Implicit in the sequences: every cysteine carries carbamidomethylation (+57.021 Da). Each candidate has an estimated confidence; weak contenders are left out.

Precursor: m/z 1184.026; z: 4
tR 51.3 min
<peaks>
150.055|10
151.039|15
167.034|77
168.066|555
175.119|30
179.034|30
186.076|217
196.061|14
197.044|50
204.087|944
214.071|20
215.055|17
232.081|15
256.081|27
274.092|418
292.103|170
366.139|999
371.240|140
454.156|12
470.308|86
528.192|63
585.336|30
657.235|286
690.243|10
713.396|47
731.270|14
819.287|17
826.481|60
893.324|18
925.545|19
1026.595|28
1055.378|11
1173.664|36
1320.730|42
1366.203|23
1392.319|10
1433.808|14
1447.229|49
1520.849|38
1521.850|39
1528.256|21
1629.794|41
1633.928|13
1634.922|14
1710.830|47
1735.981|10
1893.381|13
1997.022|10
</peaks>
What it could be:
1. VSN[Glycan:HexNAc5Hex6NeuAc2]QTLSLFFTVLQDVPVR - 90%
Mods: an N-glycan of composition HexNAc5Hex6NeuAc2 on N3
Molecular formula: C197H318N32O100
Share of listed intensity explained: 90%
Cleavages seen: 13 of 18
Measured neutral mass: 4732.075 Da
Labelled peaks:
* 366.139 = HexHexNAc oxonium
* 204.087 = HexNAc oxonium
* 168.066 = HexNAc-2H2O oxonium
* 274.092 = NeuAc-H2O oxonium
* 657.235 = HexHexNAcNeuAc oxonium
* 186.076 = HexNAc-H2O oxonium
* 292.103 = NeuAc oxonium
* 371.240 = y3
* 470.308 = y4
* 528.192 = Hex2HexNAc oxonium
* 826.481 = y7
* 1447.229 = Y4++
* 713.396 = y6
* 1320.730 = y11
* 1521.850 = y13 13C
* 1520.849 = y13
* 1173.664 = y10
* 175.119 = y1
* 585.336 = y5
* 1026.595 = y9
* 1366.203 = Y3++
* 1528.256 = Y5++
* 925.545 = y8
* 1634.922 = y14 13C
* 1433.808 = y12
* 1633.928 = y14

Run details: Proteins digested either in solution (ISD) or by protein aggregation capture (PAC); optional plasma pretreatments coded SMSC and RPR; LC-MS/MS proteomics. Conditions of this sample: material: plasma. Protease: trypsin. Peptides were fragmented with HCD.